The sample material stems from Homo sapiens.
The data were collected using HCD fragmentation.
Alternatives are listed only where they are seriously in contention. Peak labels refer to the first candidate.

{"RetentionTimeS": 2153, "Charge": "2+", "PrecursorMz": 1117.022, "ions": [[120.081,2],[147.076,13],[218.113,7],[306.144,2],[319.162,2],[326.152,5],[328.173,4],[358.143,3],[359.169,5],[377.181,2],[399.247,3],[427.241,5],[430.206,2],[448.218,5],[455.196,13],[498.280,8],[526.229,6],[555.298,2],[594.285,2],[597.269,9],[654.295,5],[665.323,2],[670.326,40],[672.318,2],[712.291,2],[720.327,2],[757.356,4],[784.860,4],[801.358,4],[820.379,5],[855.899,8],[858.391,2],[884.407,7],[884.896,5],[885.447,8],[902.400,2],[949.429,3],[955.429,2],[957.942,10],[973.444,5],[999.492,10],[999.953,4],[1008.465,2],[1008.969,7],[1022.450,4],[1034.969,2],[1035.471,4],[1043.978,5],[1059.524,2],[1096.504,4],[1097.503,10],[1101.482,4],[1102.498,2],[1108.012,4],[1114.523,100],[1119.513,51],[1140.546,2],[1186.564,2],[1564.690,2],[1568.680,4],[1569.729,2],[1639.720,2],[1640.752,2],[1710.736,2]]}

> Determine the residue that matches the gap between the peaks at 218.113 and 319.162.
The spacing of 101.049 matches threonine (T), whose residue mass is 101.048.

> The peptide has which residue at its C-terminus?
Glutamine [Q].

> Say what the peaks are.
y1 +Q: 147.076
y2 +A: 218.113
y3 +T: 319.162
y6 +AGF: 594.285
y7 +A: 665.323
y10 +PME: 1022.450
y11 +P: 1119.513
b3 +RGN: 328.173
b4 +V: 427.241
b5 +A: 498.280
b6 +G: 555.298
b7 +D: 670.326
b8 +S: 757.356
b9 +K: 885.447
b10 +N: 999.492
b11 +D: 1114.523
b14²⁺ +PPM: 720.327
b15²⁺ +E: 784.860
b16²⁺ +A: 820.379
b17²⁺ +A: 855.899
b18²⁺ +G: 884.407
b19²⁺ +F: 957.942
b20²⁺ +T: 1008.465
b21²⁺ +A: 1043.978
y4-H2O: 448.218
y11-NH3: 1102.498
b11-H2O: 1096.504
b11-NH3: 1097.503
b19-NH3²⁺: 949.429
b20-NH3²⁺: 999.953
b21-H2O²⁺: 1034.969
b21-NH3²⁺: 1035.471
a4: 399.247
parent-H2O²⁺: 1108.012
internal GFT: 306.144
internal PPM: 326.152
internal PME: 358.143
internal AGFT: 377.181
internal PPME: 455.196
internal PPMEA: 526.229
internal PPMEAA: 597.269
imm(F): 120.081

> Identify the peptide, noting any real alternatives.
RGNVAGDSKNDPPMEAAGFTAQ 0.99